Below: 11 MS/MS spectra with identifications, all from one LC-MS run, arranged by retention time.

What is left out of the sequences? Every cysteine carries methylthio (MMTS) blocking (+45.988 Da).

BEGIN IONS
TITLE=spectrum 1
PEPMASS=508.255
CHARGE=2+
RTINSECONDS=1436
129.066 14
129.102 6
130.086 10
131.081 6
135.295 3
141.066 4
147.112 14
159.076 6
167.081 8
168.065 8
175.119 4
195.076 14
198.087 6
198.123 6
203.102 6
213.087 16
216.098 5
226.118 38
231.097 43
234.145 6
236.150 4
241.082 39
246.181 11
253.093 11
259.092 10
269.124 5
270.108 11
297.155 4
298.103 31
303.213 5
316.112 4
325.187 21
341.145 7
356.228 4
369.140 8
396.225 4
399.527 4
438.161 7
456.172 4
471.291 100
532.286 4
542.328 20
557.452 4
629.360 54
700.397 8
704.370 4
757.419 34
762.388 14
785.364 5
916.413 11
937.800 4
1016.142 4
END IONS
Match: EEGASAPQVK (confidence 99%)
Modifications: none
Formula: C42H70N12O17
Calculated mass: 1014.4982 Da
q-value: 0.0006
Annotated peaks: [(471.291, "y4"), (629.360, "y6"), (231.097, "a2"), (241.082, "b2-H2O"), (226.118, "PQ internal"), (757.419, "y8"), (298.103, "b3-H2O"), (325.187, "PQV internal"), (542.328, "y5"), (147.112, "y1"), (129.066, "GA internal"), (246.181, "y2"), (130.086, "y1-NH3"), (259.092, "b2"), (700.397, "y7"), (369.140, "b4-H2O"), (198.087, "GAS-H2O internal"), (198.123, "PQ-CO internal"), (129.102, "y1-H2O"), (131.081, "AS-CO internal"), (159.076, "AS internal"), (216.098, "GAS internal"), (141.066, "AS-H2O internal"), (297.155, "APQ internal"), (356.228, "y3-H2O"), (396.225, "APQV internal"), (316.112, "b3"), (456.172, "b5-H2O")]

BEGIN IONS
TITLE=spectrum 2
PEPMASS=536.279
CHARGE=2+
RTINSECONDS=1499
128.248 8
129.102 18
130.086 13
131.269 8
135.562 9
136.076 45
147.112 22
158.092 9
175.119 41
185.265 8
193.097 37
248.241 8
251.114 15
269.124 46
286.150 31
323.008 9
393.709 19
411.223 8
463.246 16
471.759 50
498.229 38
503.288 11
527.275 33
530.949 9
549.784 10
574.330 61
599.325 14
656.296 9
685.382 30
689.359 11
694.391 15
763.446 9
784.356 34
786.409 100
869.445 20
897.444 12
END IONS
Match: ERPDASAGLR (confidence 99%)
Modifications: none
Formula: C43H74N16O16
Calculated mass: 1070.5469 Da
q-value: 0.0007
Annotated peaks: [(786.409, "y8"), (574.330, "y6"), (471.759, "y9(2+)"), (269.124, "b2-NH3"), (175.119, "y1"), (498.229, "b4"), (784.356, "b8"), (527.275, "parent-H2O(2+)"), (286.150, "b2"), (869.445, "a9"), (393.709, "y8(2+)"), (463.246, "y9-NH3(2+)"), (897.444, "b9"), (689.359, "y7"), (503.288, "y5"), (656.296, "b6"), (158.092, "y1-NH3")]

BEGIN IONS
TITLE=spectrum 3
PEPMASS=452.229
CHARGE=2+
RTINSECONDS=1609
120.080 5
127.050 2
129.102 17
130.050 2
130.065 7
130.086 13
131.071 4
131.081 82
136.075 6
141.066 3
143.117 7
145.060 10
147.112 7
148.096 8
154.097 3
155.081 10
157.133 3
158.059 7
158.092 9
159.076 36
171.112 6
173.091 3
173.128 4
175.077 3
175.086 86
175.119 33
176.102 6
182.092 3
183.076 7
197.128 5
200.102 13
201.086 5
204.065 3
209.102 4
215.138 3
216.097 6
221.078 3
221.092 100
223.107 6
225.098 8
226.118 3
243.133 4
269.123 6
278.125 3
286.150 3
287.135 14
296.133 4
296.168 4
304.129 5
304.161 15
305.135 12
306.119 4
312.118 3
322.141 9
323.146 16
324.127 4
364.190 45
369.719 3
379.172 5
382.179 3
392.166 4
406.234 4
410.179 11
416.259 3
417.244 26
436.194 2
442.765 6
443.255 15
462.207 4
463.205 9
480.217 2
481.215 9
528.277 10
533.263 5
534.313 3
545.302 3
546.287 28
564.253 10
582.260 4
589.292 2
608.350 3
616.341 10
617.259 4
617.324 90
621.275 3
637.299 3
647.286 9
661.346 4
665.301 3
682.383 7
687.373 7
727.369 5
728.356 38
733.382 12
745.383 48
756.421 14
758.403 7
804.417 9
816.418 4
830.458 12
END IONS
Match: SAQAELER (confidence 99%)
Modifications: none
Formula: C36H62N12O15
Calculated mass: 902.4458 Da
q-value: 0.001
Annotated peaks: [(617.324, "y5"), (131.081, "a2"), (745.383, "y6"), (364.190, "y6-H2O(2+)"), (728.356, "y6-NH3"), (159.076, "b2"), (175.119, "y1"), (546.287, "y4"), (417.244, "y3"), (304.161, "y2"), (287.135, "b3"), (200.102, "AQ internal"), (528.277, "y4-H2O"), (158.092, "y1-NH3"), (183.076, "AE-H2O internal"), (269.123, "b3-H2O"), (201.086, "AE internal"), (727.369, "y6-H2O"), (816.418, "y7"), (243.133, "EL internal"), (173.091, "AE-CO internal"), (141.066, "b2-H2O"), (215.138, "EL-CO internal"), (286.150, "y2-H2O")]

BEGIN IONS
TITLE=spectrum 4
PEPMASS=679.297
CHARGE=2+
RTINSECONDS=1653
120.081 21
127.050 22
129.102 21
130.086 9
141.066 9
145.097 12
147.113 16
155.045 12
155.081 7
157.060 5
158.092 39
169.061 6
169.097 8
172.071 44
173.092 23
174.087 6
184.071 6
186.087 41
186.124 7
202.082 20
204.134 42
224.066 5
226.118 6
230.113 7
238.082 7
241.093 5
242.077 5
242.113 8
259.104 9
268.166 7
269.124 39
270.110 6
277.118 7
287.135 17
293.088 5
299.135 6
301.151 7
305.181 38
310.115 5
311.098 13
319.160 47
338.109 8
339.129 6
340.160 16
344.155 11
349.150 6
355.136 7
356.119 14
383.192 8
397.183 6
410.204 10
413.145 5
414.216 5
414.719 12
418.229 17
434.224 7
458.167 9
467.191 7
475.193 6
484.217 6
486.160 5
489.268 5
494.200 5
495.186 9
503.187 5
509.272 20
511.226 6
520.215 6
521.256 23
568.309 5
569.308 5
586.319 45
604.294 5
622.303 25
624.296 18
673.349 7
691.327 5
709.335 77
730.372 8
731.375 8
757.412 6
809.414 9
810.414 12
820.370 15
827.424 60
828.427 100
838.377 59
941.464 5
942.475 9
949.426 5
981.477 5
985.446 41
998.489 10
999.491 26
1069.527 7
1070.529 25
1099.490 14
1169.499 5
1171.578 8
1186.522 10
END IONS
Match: GNSNFESTSETGK (confidence 99%)
Modifications: none
Formula: C54H84N16O25
Calculated mass: 1356.5794 Da
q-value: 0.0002
Annotated peaks: [(709.335, "y7"), (838.377, "y8"), (172.071, "b2"), (204.134, "y2"), (985.446, "y9"), (305.181, "y3"), (622.303, "y6"), (521.256, "y5"), (129.102, "y1-H2O"), (120.081, "immonium F"), (147.113, "y1"), (820.370, "y8-H2O"), (1099.490, "y10"), (356.119, "b4-NH3"), (155.045, "b2-NH3"), (1186.522, "y11"), (130.086, "y1-NH3"), (259.104, "b3"), (186.124, "y2-H2O"), (355.136, "b4-H2O"), (434.224, "y4"), (520.215, "b5"), (349.150, "SNF internal"), (484.217, "y9-H2O(2+)"), (242.077, "b3-NH3"), (241.093, "b3-H2O"), (604.294, "y6-H2O"), (691.327, "y7-H2O"), (503.187, "b5-NH3"), (1169.499, "y11-NH3")]

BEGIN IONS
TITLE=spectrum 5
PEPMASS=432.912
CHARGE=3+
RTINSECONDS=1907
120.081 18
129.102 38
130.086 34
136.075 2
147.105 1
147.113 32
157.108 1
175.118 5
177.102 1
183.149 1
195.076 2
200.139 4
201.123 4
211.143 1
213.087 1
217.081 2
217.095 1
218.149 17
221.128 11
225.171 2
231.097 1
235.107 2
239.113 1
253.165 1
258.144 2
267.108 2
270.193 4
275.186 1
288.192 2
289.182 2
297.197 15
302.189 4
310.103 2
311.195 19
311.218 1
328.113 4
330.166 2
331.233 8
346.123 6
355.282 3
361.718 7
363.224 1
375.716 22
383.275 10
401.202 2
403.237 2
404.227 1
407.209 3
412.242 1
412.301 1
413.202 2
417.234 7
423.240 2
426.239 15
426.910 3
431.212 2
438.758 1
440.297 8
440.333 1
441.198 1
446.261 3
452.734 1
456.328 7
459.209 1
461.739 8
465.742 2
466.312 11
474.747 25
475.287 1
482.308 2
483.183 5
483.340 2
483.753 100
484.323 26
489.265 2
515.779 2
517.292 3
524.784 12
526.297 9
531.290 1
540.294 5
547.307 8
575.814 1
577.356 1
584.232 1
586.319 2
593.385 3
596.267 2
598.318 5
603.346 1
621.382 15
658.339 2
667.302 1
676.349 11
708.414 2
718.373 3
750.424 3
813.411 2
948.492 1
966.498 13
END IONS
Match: RLLTHETDIAK (confidence 99%)
Modifications: none
Formula: C56H97N17O18
Calculated mass: 1295.7197 Da
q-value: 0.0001
Annotated peaks: [(483.753, "b8(2+)"), (129.102, "y1-H2O"), (130.086, "y1-NH3"), (147.113, "y1"), (484.323, "b4"), (474.747, "b8-H2O(2+)"), (375.716, "b6(2+)"), (311.195, "b5(2+)"), (218.149, "y2"), (621.382, "b5"), (426.239, "b7(2+)"), (966.498, "b8"), (676.349, "y6"), (466.312, "b4-H2O"), (383.275, "b3"), (331.233, "y3"), (547.307, "y5"), (417.234, "b7-H2O(2+)"), (456.328, "a4"), (346.123, "ETD internal"), (483.183, "HETD internal"), (540.294, "b9(2+)"), (328.113, "ETD-H2O internal"), (270.193, "b2"), (302.189, "b5-H2O(2+)"), (200.139, "y2-H2O"), (201.123, "y2-NH3"), (355.282, "a3"), (750.424, "b6"), (407.209, "y7(2+)"), (593.385, "a5"), (446.261, "y4"), (426.910, "parent-H2O(3+)"), (217.081, "TD internal"), (267.108, "HE internal"), (813.411, "y7"), (658.339, "y6-H2O"), (330.166, "y6-NH3(2+)"), (401.202, "TDIA internal"), (239.113, "TH internal"), (575.814, "b10(2+)"), (948.492, "b8-H2O"), (213.087, "ET-H2O internal"), (231.097, "ET internal"), (531.290, "b9-H2O(2+)"), (459.209, "ETDI internal"), (253.165, "b2-NH3")]

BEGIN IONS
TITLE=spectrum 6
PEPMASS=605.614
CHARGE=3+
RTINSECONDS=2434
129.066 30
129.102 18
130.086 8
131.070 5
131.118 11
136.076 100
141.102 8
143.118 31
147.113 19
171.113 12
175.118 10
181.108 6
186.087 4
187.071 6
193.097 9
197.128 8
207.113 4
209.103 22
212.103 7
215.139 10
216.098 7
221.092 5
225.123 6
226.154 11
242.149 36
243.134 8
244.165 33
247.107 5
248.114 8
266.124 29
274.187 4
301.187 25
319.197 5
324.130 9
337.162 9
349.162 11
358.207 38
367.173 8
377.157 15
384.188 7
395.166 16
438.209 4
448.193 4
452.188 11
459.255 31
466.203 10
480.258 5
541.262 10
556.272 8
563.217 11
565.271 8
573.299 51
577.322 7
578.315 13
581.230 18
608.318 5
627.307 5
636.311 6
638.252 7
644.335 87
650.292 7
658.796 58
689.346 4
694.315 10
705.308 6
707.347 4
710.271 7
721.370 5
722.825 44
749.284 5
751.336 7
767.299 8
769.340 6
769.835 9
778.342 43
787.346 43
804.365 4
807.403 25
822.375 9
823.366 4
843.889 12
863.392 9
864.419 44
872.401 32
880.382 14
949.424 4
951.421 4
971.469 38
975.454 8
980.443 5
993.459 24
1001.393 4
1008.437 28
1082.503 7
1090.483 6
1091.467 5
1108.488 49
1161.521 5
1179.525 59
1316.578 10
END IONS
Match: AGLEGAHADEGYANTGGPK (confidence 99%)
Modifications: none
Formula: C76H115N23O29
Calculated mass: 1813.8231 Da
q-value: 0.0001
Annotated peaks: [(136.076, "immonium Y"), (644.335, "y7"), (1179.525, "y12"), (658.796, "y13(2+)"), (573.299, "y6"), (1108.488, "y11"), (864.419, "y9"), (722.825, "y15(2+)"), (787.346, "y16(2+)"), (778.342, "y16-H2O(2+)"), (358.207, "y4"), (242.149, "b3"), (244.165, "y2"), (872.401, "y18(2+)"), (459.255, "y5"), (143.118, "GL-CO internal"), (129.066, "b2"), (266.124, "GAH internal"), (1008.437, "b11"), (301.187, "y3"), (807.403, "y8"), (993.459, "y10"), (209.103, "AH internal"), (147.113, "y1"), (129.102, "y1-H2O"), (395.166, "EGAH internal"), (843.889, "y17(2+)"), (171.113, "GL internal"), (226.154, "y2-H2O"), (215.139, "LE-CO internal"), (694.315, "y14(2+)"), (1316.578, "y13"), (863.392, "y18-H2O(2+)"), (822.375, "b9"), (337.162, "GAHA internal"), (324.130, "HAD internal"), (193.097, "GY-CO internal"), (556.272, "y6-NH3"), (975.454, "y10-H2O"), (130.086, "y1-NH3"), (243.134, "LE internal"), (216.098, "NT internal"), (212.103, "GGP internal"), (187.071, "EG internal"), (225.123, "LE-H2O internal"), (181.108, "AH-CO internal"), (636.311, "b7"), (1090.483, "y11-H2O"), (627.307, "y7-NH3"), (608.318, "a7"), (1091.467, "y11-NH3"), (980.443, "a11"), (221.092, "GY internal"), (1161.521, "y12-H2O"), (707.347, "b8"), (951.421, "b10"), (804.365, "b9-H2O"), (186.087, "AN internal")]

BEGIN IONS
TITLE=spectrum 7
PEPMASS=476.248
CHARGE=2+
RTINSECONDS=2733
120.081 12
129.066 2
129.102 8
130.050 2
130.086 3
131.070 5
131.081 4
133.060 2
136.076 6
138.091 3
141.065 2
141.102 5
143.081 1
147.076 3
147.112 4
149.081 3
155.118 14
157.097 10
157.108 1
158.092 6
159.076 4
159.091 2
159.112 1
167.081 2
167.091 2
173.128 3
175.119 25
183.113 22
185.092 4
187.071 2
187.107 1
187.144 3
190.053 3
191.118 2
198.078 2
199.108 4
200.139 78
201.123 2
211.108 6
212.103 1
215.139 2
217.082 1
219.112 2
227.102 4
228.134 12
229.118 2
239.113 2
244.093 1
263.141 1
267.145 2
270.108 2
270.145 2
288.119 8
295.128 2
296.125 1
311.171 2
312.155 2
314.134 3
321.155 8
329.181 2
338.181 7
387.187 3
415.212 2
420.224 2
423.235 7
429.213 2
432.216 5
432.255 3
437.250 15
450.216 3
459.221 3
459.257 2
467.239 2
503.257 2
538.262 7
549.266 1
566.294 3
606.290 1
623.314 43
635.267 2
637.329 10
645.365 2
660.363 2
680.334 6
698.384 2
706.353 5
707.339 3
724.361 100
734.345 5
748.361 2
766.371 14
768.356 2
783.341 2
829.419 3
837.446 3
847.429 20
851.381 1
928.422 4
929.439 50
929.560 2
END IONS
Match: NLTGEVYR (confidence 99%)
Modifications: none
Formula: C41H66N12O14
Calculated mass: 950.4821 Da
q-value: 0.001
Annotated peaks: [(724.361, "y6"), (200.139, "a2"), (623.314, "y5"), (175.119, "y1"), (437.250, "y3"), (228.134, "b2"), (288.119, "TGE internal"), (321.155, "y2-NH3"), (338.181, "y2"), (211.108, "b2-NH3"), (158.092, "y1-NH3"), (136.076, "immonium Y"), (706.353, "y6-H2O"), (159.076, "TG internal"), (131.081, "TG-CO internal"), (707.339, "y6-NH3"), (566.294, "y4"), (837.446, "y7"), (387.187, "TGEV internal"), (187.144, "LT-CO internal"), (215.139, "LT internal"), (201.123, "EV-CO internal"), (187.071, "GE internal"), (141.065, "TG-H2O internal"), (420.224, "y3-NH3"), (311.171, "b3-H2O"), (229.118, "EV internal"), (270.108, "TGE-H2O internal"), (467.239, "parent-H2O(2+)"), (329.181, "b3"), (263.141, "VY internal"), (606.290, "y5-NH3"), (157.108, "y1-H2O"), (549.266, "y4-NH3")]

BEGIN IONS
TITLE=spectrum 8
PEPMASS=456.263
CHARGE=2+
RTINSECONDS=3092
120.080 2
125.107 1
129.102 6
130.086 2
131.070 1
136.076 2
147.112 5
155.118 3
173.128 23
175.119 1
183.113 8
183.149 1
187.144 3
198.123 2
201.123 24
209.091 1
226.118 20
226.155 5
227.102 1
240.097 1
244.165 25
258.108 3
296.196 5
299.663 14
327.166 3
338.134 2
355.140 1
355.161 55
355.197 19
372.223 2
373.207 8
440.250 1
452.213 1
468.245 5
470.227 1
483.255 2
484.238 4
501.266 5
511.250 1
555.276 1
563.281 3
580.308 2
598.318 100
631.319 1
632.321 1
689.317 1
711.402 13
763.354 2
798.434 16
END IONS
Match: LSIPQEPK (confidence 99%)
Modifications: none
Formula: C41H70N10O13
Calculated mass: 910.5124 Da
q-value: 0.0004
Annotated peaks: [(598.318, "y5"), (355.161, "PQE internal"), (244.165, "y2"), (201.123, "b2"), (173.128, "a2"), (226.118, "PQ internal"), (355.197, "y3-H2O"), (798.434, "y7"), (299.663, "y5(2+)"), (711.402, "y6"), (373.207, "y3"), (183.113, "b2-H2O"), (129.102, "y1-H2O"), (147.112, "y1"), (296.196, "b3-H2O"), (226.155, "y2-H2O"), (468.245, "IPQE internal"), (501.266, "y4"), (484.238, "y4-NH3"), (258.108, "QE internal"), (198.123, "PQ-CO internal"), (130.086, "y1-NH3"), (580.308, "y5-H2O"), (483.255, "y4-H2O"), (209.091, "EP-H2O internal"), (227.102, "EP internal"), (452.213, "PQEP internal"), (240.097, "QE-H2O internal")]

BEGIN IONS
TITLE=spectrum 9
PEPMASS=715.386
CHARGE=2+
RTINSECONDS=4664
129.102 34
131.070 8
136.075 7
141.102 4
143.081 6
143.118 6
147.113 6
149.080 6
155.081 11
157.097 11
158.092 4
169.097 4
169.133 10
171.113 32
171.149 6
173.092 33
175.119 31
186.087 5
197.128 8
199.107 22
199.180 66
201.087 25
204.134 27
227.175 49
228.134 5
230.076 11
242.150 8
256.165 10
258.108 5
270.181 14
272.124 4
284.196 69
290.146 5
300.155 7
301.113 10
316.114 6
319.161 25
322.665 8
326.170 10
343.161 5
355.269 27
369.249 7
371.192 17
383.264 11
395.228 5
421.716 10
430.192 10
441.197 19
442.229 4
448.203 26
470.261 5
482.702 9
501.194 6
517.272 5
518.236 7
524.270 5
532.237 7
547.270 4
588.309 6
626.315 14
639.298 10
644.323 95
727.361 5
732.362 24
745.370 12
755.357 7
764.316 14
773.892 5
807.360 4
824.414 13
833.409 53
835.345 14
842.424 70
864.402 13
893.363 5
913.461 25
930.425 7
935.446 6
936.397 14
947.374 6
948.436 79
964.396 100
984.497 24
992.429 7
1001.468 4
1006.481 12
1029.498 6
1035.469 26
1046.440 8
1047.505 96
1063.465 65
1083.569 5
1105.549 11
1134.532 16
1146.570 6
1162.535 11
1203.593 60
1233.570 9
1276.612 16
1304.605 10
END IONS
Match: LLGVVDTSGANLDR (confidence 99%)
Modifications: none
Formula: C60H104N18O22
Calculated mass: 1428.7573 Da
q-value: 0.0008
Annotated peaks: [(1047.505, "y10"), (948.436, "y9"), (284.196, "b3"), (199.180, "a2"), (1203.593, "y12"), (833.409, "y8"), (227.175, "b2"), (175.119, "y1"), (355.269, "a4"), (732.362, "y7"), (371.192, "GVVD internal"), (270.181, "LGV internal"), (383.264, "b4"), (256.165, "GVV internal"), (930.425, "y9-H2O"), (369.249, "LGVV internal"), (1146.570, "y11"), (588.309, "y5"), (1029.498, "y10-H2O"), (517.272, "y4"), (290.146, "y2"), (343.161, "NLD internal"), (158.092, "y1-NH3")]

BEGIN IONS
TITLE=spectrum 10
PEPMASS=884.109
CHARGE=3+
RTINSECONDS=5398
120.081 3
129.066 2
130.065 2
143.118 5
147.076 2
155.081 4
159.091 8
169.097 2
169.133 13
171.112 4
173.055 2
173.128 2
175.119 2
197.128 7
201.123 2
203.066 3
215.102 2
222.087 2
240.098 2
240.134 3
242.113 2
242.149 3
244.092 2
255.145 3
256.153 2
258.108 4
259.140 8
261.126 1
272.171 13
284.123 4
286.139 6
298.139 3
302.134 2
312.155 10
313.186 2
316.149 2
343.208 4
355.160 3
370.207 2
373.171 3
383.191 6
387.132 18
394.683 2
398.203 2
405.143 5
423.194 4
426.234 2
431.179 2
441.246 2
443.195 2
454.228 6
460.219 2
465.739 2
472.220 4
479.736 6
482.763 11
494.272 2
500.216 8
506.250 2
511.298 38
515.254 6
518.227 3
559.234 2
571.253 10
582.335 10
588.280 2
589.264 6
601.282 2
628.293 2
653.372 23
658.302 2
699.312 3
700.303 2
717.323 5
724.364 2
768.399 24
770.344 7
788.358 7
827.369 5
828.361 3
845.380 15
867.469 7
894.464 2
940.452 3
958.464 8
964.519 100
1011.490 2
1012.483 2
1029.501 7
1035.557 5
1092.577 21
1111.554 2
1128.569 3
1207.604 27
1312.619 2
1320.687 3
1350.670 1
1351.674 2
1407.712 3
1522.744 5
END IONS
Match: EQM[+15.9949]LAQAGIAVDSIDGAPVDAAPAAPR (confidence 99%)
Modifications: oxidation on M3
Formula: C112H184N32O40S
Calculated mass: 2649.3068 Da
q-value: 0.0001
Annotated peaks: [(964.519, "y10"), (511.298, "y5"), (1207.604, "y13"), (768.399, "y8"), (653.372, "y7"), (1092.577, "y12"), (387.132, "b3-H2O"), (845.380, "b8"), (272.171, "y2"), (169.133, "PV-CO internal"), (482.763, "y10(2+)"), (312.155, "PVD internal"), (582.335, "y6"), (571.253, "b5-H2O"), (958.464, "b9"), (500.216, "b4-H2O"), (867.469, "y9"), (1029.501, "b10"), (197.128, "PV internal"), (770.344, "b7-H2O"), (788.358, "b7"), (286.139, "AVD internal"), (589.264, "b5"), (454.228, "b4-CH4SO"), (383.191, "APVD internal"), (827.369, "b8-H2O"), (717.323, "b6"), (1035.557, "y11"), (405.143, "b3"), (1522.744, "y16"), (143.118, "GI-CO internal"), (171.112, "GI internal"), (258.108, "b2"), (284.123, "VDS-H2O internal"), (343.208, "y3"), (355.160, "DAAP internal"), (940.452, "b9-H2O"), (255.145, "y2-NH3"), (203.066, "DS internal"), (1407.712, "y15"), (373.171, "AVDS internal"), (518.227, "b4"), (1320.687, "y14"), (828.361, "b8-NH3"), (298.139, "DSI-H2O internal"), (1128.569, "b11"), (699.312, "b6-H2O"), (240.134, "AAP internal"), (242.149, "AGI internal"), (169.097, "AP internal"), (431.179, "DSID internal"), (494.272, "y5-NH3"), (313.186, "LAQ internal"), (175.119, "y1"), (370.207, "QAGI internal"), (173.128, "SI-CO internal"), (240.098, "b2-H2O"), (316.149, "DSI internal"), (1012.483, "b10-NH3"), (302.134, "VDS internal"), (256.153, "y5(2+)"), (1011.490, "b10-H2O"), (894.464, "y19-H2O(2+)"), (201.123, "SI internal"), (460.219, "QM[+15.9949]LA internal"), (724.364, "b7-CH4SO"), (244.092, "DGA internal"), (215.102, "VD internal"), (173.055, "DG internal"), (1312.619, "b13-H2O"), (129.066, "AG internal"), (261.126, "M[+15.9949]L internal")]

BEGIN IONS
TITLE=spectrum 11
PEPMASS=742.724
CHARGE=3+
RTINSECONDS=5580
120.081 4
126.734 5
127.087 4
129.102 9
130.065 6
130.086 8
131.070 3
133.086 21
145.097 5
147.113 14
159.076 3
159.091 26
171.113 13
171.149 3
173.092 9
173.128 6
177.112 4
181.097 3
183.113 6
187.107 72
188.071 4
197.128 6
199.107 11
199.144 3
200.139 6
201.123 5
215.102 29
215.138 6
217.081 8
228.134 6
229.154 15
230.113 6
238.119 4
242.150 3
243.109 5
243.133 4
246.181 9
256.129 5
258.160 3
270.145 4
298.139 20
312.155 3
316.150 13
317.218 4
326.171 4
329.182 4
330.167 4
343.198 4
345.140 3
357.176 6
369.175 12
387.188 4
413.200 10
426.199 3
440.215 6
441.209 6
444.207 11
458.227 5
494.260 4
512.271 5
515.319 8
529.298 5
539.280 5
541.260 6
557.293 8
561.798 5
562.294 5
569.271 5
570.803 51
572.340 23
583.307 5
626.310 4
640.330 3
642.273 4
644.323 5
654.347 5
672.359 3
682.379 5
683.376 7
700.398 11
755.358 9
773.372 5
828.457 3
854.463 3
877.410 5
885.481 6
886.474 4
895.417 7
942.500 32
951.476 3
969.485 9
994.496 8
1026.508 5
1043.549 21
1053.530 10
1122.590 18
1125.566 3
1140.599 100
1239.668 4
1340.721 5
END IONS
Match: DVTAGLSELTVPTGGQQGPTAVK (confidence 99%)
Modifications: none
Formula: C95H160N26O35
Calculated mass: 2225.1539 Da
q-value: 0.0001
Annotated peaks: [(1140.599, "y12"), (187.107, "a2"), (570.803, "y12(2+)"), (942.500, "y10"), (215.102, "b2"), (572.340, "y6"), (1043.549, "y11"), (298.139, "b3-H2O"), (1122.590, "y12-H2O"), (229.154, "y2-NH3"), (147.113, "y1"), (171.113, "GL internal"), (316.150, "b3"), (369.175, "b4-H2O"), (700.398, "y7"), (199.107, "PT internal"), (444.207, "b5"), (969.485, "b10-H2O"), (129.102, "y1-H2O"), (246.181, "y2"), (173.092, "TA internal"), (755.358, "b8-H2O"), (515.319, "y5"), (557.293, "b6"), (130.086, "y1-NH3"), (217.081, "SE internal"), (683.376, "y7-NH3"), (885.481, "y9"), (215.138, "LT internal"), (441.209, "PTGGQ internal"), (197.128, "VP internal"), (230.113, "TAG internal"), (773.372, "b8"), (562.294, "y12-NH3(2+)"), (145.097, "TA-CO internal"), (243.109, "GGQ internal"), (561.798, "y12-H2O(2+)"), (644.323, "b7"), (539.280, "b6-H2O"), (529.298, "a6"), (1340.721, "y14"), (201.123, "y4-NH3(2+)"), (569.271, "PTGGQQ internal"), (256.129, "PTG internal"), (387.188, "b4"), (243.133, "EL internal"), (626.310, "b7-H2O"), (330.167, "LSE internal"), (238.119, "PTG-H2O internal"), (329.182, "VTAG internal"), (270.145, "PTA internal"), (1239.668, "y13"), (343.198, "TAGL internal"), (317.218, "y3"), (312.155, "LSE-H2O internal"), (242.150, "AGL internal"), (181.097, "PT-H2O internal"), (159.076, "TG internal"), (828.457, "y8"), (426.199, "b5-H2O"), (258.160, "y5(2+)")]

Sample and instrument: Species of origin: Marchantia polymorpha. Digested with trypsin. MS/MS on Orbitrap Exploris 480, fragmentation by HCD.